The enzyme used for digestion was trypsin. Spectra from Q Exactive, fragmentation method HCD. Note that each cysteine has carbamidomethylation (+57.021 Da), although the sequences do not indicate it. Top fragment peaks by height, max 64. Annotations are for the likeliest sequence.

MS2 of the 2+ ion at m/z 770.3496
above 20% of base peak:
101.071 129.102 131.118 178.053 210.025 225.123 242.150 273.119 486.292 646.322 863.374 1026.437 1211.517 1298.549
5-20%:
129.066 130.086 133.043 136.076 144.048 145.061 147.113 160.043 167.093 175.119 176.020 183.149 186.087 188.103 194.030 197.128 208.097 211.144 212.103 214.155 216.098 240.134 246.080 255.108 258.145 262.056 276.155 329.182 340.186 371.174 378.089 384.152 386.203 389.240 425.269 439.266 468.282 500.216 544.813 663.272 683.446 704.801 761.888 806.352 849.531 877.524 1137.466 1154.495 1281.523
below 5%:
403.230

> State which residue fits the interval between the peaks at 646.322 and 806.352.
The spacing comes out at 160.030. That corresponds to cysteine (C) with carbamidomethylation, residue mass 160.031.

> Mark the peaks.
y1 (147.11), y2 (276.16), y3 (389.24), y4 (486.29), y5 (646.32), y6 (806.35), y7 (863.37), y8 (1026.44), y9 (1154.50), y10 (1211.52), y11 (1298.55), b2 (242.15), b3 (329.18), b4 (386.20), y1-H2O (129.10), y1-NH3 (130.09), y2-H2O (258.15), y4-H2O (468.28), y9-NH3 (1137.47), y11-NH3 (1281.52), y12-H2O^2+ (704.80), b2-NH3 (225.12), a2 (214.16), int(SG) (145.06), int(PL-CO) (183.15), int(GQ) (186.09), int(QS-CO) (188.10), int(PL) (211.14), int(QS) (216.10), int(QSG-H2O) (255.11), int(QSG) (273.12), int(PLE) (340.19), int(CPL) (371.17), int(GCC) (378.09), int(CPLE) (500.22), imm(Q) (101.07), imm(C(cam)) (133.04), imm(Y) (136.08)

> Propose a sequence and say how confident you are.
LQSGQYGCCPLEK
Confidence: 0.99

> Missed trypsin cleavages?
None were missed.

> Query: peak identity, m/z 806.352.
The annotation at m/z 806.352 is y6, which stands for the last 6 residues (CCPLEK), charge 1+.